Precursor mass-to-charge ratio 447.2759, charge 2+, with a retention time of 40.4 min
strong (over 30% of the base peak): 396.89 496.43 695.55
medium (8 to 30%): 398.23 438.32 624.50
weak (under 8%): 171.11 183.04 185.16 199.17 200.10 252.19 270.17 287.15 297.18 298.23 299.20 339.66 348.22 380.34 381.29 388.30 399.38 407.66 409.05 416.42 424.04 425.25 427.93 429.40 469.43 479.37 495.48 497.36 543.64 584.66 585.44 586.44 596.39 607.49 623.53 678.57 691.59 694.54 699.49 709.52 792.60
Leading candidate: TPAQVVLR(+10), probability 99%
Modifications: a heavy SILAC label on R8
Precursor mass error: +0.3 ppm
Species: Staphylococcus aureus
Neutral mass: 892.537 Da
Annotated peaks: a2 = 171.11 | y1 = 185.16 | b2 = 199.17 | b3-18 = 252.19 | b3 = 270.17 | y2 = 298.23 | y7^2 = 396.89 | b4 = 398.23 | b4 M+1 = 399.38 | precursor-18^2 = 438.32 | y4 = 496.43 | b5 = 497.36 | b6 = 596.39 | y5-17 = 607.49 | y5 = 624.50 | y6 = 695.55 | b7 = 709.52 | y7 = 792.60

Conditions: Species: Staphylococcus aureus subsp. aureus str. Newman. Proteolytic enzyme: trypsin. Tandem mass spectra were obtained by CID. Fragment tolerance: 0.5 m/z.